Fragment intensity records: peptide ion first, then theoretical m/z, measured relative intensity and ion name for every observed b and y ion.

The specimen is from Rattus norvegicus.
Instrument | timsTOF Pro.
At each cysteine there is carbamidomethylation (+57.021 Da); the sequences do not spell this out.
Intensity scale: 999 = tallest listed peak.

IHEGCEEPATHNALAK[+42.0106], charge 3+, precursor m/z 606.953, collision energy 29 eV
[251.150,183] (b2)
[260.160,498] (y2)
[373.245,197] (y3)
[380.193,296] (b3)
[428.169,203] (b7^2)
[437.214,181] (b4)
[444.282,192] (y4)
[482.764,266] (y9^2)
[558.325,230] (y5)
[562.737,375] (b10^2)
[597.245,170] (b5)
[631.267,287] (b11^2)
[688.288,473] (b12^2)
[695.383,266] (y6)
[723.807,712] (b13^2)
[726.288,164] (b6)
[780.349,566] (b14^2)
[796.431,266] (y7)
[815.868,999] (b15^2)
[855.330,194] (b7)
[867.468,175] (y8)
[964.521,257] (y9)
[1023.420,148] (b9)
[1093.564,118] (y10)
[1124.468,123] (b10)
[1446.607,170] (b13)

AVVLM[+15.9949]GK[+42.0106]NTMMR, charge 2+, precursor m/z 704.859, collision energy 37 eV
[270.181,999] (b3)
[383.265,718] (b4)
[437.200,312] (y3)
[530.301,385] (b5)
[538.248,250] (y4)
[587.322,728] (b6)
[652.291,677] (y5)
[822.396,624] (y6)
[871.471,666] (b8)
[879.418,864] (y7)
[1026.453,666] (y8)
[1103.559,562] (b10)
[1139.537,562] (y9)
[1238.605,593] (y10)

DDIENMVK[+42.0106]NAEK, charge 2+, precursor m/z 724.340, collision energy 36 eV
[231.061,449] (b2)
[276.155,115] (y2)
[344.145,454] (b3)
[347.193,408] (y3)
[461.235,999] (y4)
[473.188,403] (b4)
[587.231,252] (b5)
[631.341,564] (y5)
[718.271,335] (b6)
[730.409,857] (y6)
[817.340,119] (b7)
[861.450,798] (y7)
[975.493,362] (y8)
[987.445,284] (b8)
[1104.535,376] (y9)
[1172.525,192] (b10)
[1217.620,225] (y10)

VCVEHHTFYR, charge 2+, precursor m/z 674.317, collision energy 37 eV
[260.106,409] (b2)
[359.175,375] (b3)
[485.251,353] (y3)
[488.217,447] (b4)
[586.298,348] (y4)
[625.276,999] (b5)
[723.357,320] (y5)
[762.335,491] (b6)
[860.416,420] (y6)
[989.459,116] (y7)
[1010.451,441] (b8)
[1088.527,281] (y8)

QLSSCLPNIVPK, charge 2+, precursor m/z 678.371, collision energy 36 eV
[244.166,840] (y2)
[329.182,821] (b3)
[343.234,598] (y3)
[416.214,224] (b4)
[570.361,588] (y5)
[576.245,514] (b5)
[667.414,999] (y6)
[689.329,112] (b6)
[780.498,103] (y7)
[900.424,607] (b8)
[940.528,383] (y8)
[1114.593,598] (y10)

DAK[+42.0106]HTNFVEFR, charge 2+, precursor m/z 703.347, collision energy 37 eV
[322.187,959] (y2)
[357.177,820] (b3)
[451.230,457] (y3)
[494.236,840] (b4)
[550.298,502] (y4)
[595.283,333] (b5)
[697.367,586] (y5)
[709.326,338] (b6)
[811.410,731] (y6)
[856.395,393] (b7)
[912.457,999] (y7)
[955.463,363] (b8)
[1049.516,457] (y8)
[1084.506,224] (b9)
[1231.574,149] (b10)

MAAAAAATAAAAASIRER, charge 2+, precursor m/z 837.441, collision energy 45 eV
[274.122,515] (b3)
[345.159,999] (b4)
[416.196,237] (b5)
[487.233,327] (b6)
[558.270,452] (b7)
[801.392,511] (b10)
[872.429,645] (b11)
[873.490,90] (y8)
[1258.686,246] (y13)
[1329.723,206] (y14)
[1400.760,314] (y15)
[1499.764,134] (b17)